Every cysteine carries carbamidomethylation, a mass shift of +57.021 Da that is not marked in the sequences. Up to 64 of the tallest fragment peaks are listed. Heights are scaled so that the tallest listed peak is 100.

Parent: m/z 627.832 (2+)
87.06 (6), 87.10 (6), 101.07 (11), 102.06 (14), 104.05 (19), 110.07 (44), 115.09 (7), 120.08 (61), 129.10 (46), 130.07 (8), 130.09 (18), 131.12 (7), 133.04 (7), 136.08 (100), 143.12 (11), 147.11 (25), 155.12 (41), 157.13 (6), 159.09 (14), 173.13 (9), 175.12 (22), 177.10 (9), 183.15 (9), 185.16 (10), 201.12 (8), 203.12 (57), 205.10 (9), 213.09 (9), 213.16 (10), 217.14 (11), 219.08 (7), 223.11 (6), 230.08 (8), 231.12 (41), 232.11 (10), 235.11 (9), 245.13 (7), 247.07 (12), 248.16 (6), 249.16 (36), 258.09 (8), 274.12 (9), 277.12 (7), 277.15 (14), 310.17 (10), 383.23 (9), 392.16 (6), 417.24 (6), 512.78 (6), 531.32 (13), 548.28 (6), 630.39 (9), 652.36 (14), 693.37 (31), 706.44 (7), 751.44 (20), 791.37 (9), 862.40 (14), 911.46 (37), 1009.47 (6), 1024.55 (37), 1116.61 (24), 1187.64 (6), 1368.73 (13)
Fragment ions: 147.11 -> y1 +K, 310.17 -> y2 +Y, 652.36 -> y5 +TQL, 751.44 -> y6 +V, 911.46 -> y7 +C, 1024.55 -> y8 +L, 512.78 -> y8(2+), 231.12 -> b2 +VM, 129.10 -> y1-18, 130.09 -> y1-17, 203.12 -> a2, 101.07 -> immonium Q, 104.05 -> immonium M, 133.04 -> immonium C(cam), 136.08 -> immonium Y
Hits:
- VMLCVTQLYK (almost certain, 99%)
Elemental formula: C56H95N13O15S2
Explained intensity: 42%
From protein: Symplekin/Pta1 N-terminal domain-containing protein (NEMVEDRAFT_v1g131016, A7STE5)
Location: 94-103
Protein's organism: Nematostella vectensis
Order not shown by the fragments: V1-M2, T6-L8

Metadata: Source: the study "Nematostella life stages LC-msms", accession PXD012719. The sample comes from Nematostella vectensis. Enzymatic digestion was performed using trypsin. Instrument: Q Exactive. The peak lists were processed by MaxQuant, which moves fragments of known charge to their 1+ m/z.